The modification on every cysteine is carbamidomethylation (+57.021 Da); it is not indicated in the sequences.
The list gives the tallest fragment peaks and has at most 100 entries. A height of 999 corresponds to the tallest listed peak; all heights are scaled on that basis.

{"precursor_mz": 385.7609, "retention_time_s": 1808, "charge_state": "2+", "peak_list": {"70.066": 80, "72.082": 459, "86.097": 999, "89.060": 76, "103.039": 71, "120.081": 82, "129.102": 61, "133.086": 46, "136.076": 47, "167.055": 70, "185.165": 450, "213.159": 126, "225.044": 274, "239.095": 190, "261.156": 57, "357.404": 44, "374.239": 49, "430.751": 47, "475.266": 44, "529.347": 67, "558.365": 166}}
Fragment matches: y2 at 261.16, y3 at 374.24, y5 at 558.37, b2 at 213.16, y1-H2O at 129.10, a2 at 185.17, Imm-V at 72.08, Imm-L/I at 86.10
Peptide call: VILALNK
Chance of being right: 0.90
Modifications: none; Calculated mass: 769.5062 Da; Error: +1.4 ppm; Bonds covered: 3 of 6; Protein match: GTPase Era (era, B8H630); Location: 135-141; Taxon: Caulobacter vibrioides; Stretches of unproven order: V1-I2, L3-A4, N6-K7

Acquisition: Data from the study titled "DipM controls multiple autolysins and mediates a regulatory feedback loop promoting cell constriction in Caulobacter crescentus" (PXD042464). The biological material was derived from Caulobacter vibrioides. Sample details: strain: NA1000 derivative; material: cells; extract: anti-FLAG co-immunoprecipitation after formaldehyde crosslinking. The digesting enzyme was trypsin. Setup: Q Exactive Plus, HCD.